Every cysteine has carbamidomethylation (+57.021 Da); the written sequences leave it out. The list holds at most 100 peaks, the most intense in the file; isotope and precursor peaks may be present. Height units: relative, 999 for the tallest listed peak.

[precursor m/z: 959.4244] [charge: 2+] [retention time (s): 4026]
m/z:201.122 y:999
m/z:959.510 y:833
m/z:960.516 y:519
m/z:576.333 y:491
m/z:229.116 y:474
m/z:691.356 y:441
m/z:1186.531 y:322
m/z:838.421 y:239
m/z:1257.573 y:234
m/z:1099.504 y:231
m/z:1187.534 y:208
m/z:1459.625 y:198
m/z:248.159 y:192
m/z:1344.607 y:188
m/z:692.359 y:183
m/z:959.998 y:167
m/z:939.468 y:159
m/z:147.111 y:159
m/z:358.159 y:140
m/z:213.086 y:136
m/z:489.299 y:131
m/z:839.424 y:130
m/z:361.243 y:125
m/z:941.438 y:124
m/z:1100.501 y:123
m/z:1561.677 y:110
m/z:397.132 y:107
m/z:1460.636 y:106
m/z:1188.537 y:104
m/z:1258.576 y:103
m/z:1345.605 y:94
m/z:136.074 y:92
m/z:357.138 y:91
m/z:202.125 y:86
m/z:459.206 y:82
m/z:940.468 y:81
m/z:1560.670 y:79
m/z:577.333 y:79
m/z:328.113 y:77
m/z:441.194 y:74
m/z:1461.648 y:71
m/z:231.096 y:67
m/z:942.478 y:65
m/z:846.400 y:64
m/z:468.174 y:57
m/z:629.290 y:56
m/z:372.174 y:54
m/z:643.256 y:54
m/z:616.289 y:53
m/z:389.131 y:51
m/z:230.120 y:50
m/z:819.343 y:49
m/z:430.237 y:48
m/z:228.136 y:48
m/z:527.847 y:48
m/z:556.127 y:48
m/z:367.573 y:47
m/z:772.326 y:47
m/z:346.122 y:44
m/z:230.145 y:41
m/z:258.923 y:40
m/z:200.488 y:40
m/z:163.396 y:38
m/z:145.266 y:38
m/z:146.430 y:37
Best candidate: DIETDSASCTFDSQLTK (confidence 0.99)
Calculated monoisotopic mass: 1916.8310 Da; Error: +1.7 ppm; Backbone bonds with an ion: 15 of 16; Residues whose order the peaks leave open: D1-I2
Labelled peaks: 201.122 a2; 576.333 y5; 229.116 b2; 691.356 y6; 1186.531 y10; 838.421 y7; 1257.573 y11; 1099.504 y9; 1187.534 y10 iso1; 1459.625 y13; 248.159 y2; 1344.607 y12; 692.359 y6 iso1; 939.468 y8; 147.111 y1; 358.159 b3; 213.086 int. ET-H2O; 489.299 y4; 839.424 y7 iso1; 361.243 y3; 1100.501 y9 iso1; 1561.677 y14 iso1; 1460.636 y13 iso1; 1188.537 y10 iso2; 1258.576 y11 iso1; 1345.605 y12 iso1; 202.125 a2 iso1; 459.206 b4; 940.468 y8 iso1; 1560.670 y14; 577.333 y5 iso1; 328.113 int. ETD-H2O; 441.194 b4-H2O; 1461.648 y13 iso2; 231.096 int. ET; 629.290 y11²⁺; 643.256 b6-H2O; 230.120 b2 iso1; 819.343 b8; 772.326 y14-NH3²⁺; 346.122 int. ETD; 230.145 y2-H2O

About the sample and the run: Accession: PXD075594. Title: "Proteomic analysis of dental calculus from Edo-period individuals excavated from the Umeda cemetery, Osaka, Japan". Sample conditions: organism: Homo sapiens; material: dental calculus (archaeological). Proteins were proteolysed with trypsin. Note that the data were acquired on Q Exactive Plus with HCD fragmentation.